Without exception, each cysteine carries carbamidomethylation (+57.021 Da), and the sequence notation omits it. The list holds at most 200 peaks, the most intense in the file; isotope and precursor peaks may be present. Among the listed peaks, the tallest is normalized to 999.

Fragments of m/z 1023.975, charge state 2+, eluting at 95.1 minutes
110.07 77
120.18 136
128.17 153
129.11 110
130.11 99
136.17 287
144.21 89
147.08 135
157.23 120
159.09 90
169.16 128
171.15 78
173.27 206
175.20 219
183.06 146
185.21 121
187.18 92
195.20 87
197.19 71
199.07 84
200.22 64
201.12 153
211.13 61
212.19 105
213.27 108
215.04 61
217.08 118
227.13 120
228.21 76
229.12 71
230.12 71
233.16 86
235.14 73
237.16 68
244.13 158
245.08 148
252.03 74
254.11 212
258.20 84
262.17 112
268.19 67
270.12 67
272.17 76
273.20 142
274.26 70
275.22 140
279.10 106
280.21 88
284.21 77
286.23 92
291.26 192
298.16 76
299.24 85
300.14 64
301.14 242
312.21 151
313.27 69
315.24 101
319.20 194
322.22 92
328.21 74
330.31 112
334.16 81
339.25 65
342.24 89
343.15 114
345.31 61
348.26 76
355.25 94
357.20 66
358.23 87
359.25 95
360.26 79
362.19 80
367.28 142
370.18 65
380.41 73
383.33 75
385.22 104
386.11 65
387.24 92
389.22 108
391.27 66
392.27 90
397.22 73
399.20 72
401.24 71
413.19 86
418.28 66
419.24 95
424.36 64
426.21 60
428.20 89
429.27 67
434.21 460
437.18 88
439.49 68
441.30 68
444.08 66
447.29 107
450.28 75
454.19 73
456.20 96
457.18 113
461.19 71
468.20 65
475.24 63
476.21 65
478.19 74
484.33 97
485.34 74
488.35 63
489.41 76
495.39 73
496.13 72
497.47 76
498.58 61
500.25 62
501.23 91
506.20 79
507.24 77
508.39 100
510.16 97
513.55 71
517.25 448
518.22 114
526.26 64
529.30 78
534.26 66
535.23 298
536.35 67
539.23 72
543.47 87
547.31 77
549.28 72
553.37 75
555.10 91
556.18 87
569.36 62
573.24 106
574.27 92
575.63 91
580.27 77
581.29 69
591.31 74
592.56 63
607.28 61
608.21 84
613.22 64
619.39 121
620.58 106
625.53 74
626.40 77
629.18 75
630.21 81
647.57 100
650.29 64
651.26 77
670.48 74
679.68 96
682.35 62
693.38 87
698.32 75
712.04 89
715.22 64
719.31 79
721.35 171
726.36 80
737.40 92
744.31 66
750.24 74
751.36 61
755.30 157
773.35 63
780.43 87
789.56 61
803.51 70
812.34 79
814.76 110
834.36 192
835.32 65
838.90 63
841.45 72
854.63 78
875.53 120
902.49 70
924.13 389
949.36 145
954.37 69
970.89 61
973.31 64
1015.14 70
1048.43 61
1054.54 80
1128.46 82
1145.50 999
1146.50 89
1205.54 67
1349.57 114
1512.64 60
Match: (+42.01)-LYDTYGFPVDLTADVCR
How sure: 0.90
Other possibilities: -
Molecular formula: C92H135N21O30S
Cleavages seen: 11 of 16
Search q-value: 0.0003
Precursor neutral mass: 2045.935 Da
Peak identities: y1 (175.20) | y4 (549.28) | y6 (721.35) | y7 (834.36) | y8 (949.36) | y9 (1048.43) | y10 (1145.50) | y10 2+ (573.24) | y12 (1349.57) | y13 (1512.64) | b2 (319.20) | b4 (535.23) | b5 (698.32) | b6 (755.30) | b7 (902.49) | b2-H2O (301.14) | b4-H2O (517.25) | b6-H2O (737.40) | a1 (128.17) | a2 (291.26) | y3 or b3 (434.21) | Imm-F (120.18) | Imm-Y (136.17) | b4-H2O 13C (518.22) | b4 13C (536.35) | y7 13C (835.32) | y10 13C (1146.50)

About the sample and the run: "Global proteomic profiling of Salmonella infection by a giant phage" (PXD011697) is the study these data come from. The sample was obtained from Salmonella phage SPN3US. Sample details: material: cells; medium: M9CA medium with glucose. Enzyme: trypsin. MS instrument: Orbitrap Fusion Lumos. Fragments were measured at unit resolution, so match them within 0.5 m/z.